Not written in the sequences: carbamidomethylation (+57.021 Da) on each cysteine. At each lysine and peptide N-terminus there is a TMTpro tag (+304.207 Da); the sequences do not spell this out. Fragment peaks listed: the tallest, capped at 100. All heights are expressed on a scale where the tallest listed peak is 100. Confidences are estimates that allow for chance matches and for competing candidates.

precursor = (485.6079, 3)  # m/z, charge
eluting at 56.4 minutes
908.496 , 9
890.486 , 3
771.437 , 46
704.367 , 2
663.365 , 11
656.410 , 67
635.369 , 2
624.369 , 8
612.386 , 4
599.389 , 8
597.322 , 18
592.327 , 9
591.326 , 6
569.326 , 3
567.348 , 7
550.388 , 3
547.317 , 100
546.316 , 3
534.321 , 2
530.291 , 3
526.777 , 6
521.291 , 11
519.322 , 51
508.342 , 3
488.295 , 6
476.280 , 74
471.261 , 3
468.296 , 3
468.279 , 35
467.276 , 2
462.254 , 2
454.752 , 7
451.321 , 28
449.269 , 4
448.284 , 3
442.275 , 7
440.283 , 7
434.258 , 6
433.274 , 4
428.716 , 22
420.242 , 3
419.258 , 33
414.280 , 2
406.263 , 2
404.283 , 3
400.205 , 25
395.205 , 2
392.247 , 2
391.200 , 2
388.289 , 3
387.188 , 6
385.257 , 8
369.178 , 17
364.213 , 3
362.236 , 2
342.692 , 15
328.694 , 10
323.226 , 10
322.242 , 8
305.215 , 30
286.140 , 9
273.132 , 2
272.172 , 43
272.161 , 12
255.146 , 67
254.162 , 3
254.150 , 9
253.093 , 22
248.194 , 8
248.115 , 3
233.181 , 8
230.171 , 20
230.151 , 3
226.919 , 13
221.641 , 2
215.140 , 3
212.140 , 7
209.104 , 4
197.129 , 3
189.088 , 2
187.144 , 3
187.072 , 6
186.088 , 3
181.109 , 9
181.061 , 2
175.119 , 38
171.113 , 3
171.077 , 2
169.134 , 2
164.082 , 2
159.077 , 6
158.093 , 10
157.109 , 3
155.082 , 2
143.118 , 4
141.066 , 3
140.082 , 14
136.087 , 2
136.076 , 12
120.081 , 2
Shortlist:
1) NGAHDGITIPR | 0.99
Modifications: only the fixed ones; Monoisotopic mass: 1453.7962 Da; Matched intensity: 67%; Bonds covered: 9 of 10; Measured neutral mass: 1453.802 Da
Peak annotations: 143.118 (GI-CO internal), 157.109 (y1-H2O), 158.093 (y1-NH3), 171.113 (GI internal), 175.119 (y1), 181.109 (AH-CO internal), 187.144 (IT-CO internal), 197.129 (IT-H2O internal), 209.104 (AH internal), 215.140 (IT internal), 253.093 (HD internal), 254.150 (GIT-H2O internal), 254.162 (y2-H2O), 255.146 (y2-NH3), 272.161 (GIT internal), 272.172 (y2), 286.140 (DGI internal), 305.215 (cleaved tag), 342.692 (b4^2), 385.257 (y3), 387.188 (DGIT internal), 391.200 (b5-H2O^2), 400.205 (b5^2), 419.258 (b1), 428.716 (b6^2), 448.284 (a2), 454.752 (y8^2), 468.296 (y4-H2O), 476.280 (b2), 519.322 (a3), 526.777 (b8-H2O^2), 530.291 (b3-NH3), 547.317 (b3), 592.327 (b9^2), 599.389 (y5), 656.410 (y6), 771.437 (y7), 890.486 (y8-H2O), 908.496 (y8)

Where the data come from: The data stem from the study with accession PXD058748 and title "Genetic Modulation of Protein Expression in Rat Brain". The sample under study is from Rattus norvegicus. Conditions of this sample: material: whole brain. Proteins were subjected to digestion with trypsin. Instrument: Orbitrap Fusion, HCD.